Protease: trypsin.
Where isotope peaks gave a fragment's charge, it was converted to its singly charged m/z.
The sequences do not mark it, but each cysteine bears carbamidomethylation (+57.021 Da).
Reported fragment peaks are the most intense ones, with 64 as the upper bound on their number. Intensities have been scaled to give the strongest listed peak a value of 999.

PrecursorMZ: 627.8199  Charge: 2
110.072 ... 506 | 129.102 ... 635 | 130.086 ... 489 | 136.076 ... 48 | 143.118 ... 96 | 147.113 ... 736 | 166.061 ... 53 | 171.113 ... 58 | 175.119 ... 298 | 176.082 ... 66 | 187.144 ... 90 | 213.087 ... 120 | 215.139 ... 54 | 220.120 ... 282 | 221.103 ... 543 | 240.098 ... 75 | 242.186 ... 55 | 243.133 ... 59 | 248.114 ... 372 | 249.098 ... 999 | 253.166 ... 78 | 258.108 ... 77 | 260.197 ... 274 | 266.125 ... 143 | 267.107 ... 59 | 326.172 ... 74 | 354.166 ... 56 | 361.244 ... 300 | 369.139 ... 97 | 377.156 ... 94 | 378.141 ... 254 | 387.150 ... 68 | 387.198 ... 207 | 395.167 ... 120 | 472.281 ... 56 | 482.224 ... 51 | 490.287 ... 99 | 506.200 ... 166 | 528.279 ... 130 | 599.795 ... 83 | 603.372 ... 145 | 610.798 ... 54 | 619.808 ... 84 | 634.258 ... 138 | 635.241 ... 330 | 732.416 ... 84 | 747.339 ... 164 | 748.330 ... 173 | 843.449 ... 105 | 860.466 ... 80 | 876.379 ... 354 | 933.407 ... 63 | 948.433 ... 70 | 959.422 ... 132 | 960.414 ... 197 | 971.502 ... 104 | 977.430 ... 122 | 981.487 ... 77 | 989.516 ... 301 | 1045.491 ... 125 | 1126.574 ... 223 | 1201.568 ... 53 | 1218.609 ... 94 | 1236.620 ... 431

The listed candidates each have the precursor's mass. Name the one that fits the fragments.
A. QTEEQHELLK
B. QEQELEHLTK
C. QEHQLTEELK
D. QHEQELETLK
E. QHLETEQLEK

QHEQELETLK, labeled D. Matches among the b and y ions: 4 for A, 4 for B, 7 for C, 11 for D and 4 for E.

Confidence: 99%
Marked peaks: 147.11 y1, 260.20 y2, 361.24 y3, 490.29 y4, 603.37 y5, 732.42 y6, 860.47 y7, 989.52 y8, 1126.57 y9, 266.13 b2, 395.17 b3, 129.10 y1-H2O, 130.09 y1-NH3, 242.19 y2-H2O, 472.28 y4-H2O, 843.45 y7-NH3, 971.50 y8-H2O, 248.11 b2-H2O, 249.10 b2-NH3, 377.16 b3-H2O, 378.14 b3-NH3, 506.20 b4-NH3, 634.26 b5-H2O, 635.24 b5-NH3, 747.34 b6-H2O, 748.33 b6-NH3, 876.38 b7-H2O, 977.43 b8-H2O, 187.14 int(TL-CO), 215.14 int(TL), 240.10 int(EQ-H2O), 243.13 int(EL), 258.11 int(EQ), 267.11 int(HE), 369.14 int(EQE-H2O), 387.15 int(EQE), 110.07 imm H